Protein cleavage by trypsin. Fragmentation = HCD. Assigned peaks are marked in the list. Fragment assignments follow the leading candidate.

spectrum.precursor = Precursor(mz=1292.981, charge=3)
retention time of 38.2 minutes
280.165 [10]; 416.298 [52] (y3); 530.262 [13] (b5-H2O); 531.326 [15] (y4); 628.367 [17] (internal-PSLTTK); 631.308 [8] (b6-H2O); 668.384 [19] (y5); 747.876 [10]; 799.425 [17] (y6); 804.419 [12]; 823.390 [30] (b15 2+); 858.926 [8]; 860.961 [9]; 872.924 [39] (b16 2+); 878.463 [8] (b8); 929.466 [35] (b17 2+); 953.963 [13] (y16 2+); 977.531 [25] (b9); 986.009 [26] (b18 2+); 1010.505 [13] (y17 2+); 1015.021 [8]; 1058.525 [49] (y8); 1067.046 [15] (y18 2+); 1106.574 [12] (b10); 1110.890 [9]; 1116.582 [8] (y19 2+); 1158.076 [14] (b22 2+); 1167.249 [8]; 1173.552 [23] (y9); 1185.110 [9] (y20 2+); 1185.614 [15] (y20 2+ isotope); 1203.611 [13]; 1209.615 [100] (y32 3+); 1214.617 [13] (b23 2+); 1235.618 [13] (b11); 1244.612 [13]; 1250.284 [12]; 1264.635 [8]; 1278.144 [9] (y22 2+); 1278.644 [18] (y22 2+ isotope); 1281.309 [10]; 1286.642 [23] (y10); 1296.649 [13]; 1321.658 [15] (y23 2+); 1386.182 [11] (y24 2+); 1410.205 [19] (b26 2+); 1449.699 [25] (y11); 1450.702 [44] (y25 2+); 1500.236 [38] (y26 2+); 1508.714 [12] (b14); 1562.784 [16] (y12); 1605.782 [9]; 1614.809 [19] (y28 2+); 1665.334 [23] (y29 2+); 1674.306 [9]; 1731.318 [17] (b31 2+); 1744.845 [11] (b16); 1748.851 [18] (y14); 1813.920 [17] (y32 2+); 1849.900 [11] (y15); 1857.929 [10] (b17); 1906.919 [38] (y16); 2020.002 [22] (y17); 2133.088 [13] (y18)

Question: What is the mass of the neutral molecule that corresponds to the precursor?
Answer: It is 3875.921 Da, since (m/z − 1.00728) × 3 gives that value.

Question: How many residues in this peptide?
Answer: 34 amino acid residues.

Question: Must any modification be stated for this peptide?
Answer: Yes. Reportable: carbamidomethylation on C27.

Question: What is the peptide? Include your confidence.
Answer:
1) SYPSLTTKVEESGEHVILGTGELYLDC[Carbamidomethyl]VMHDLRK | 99%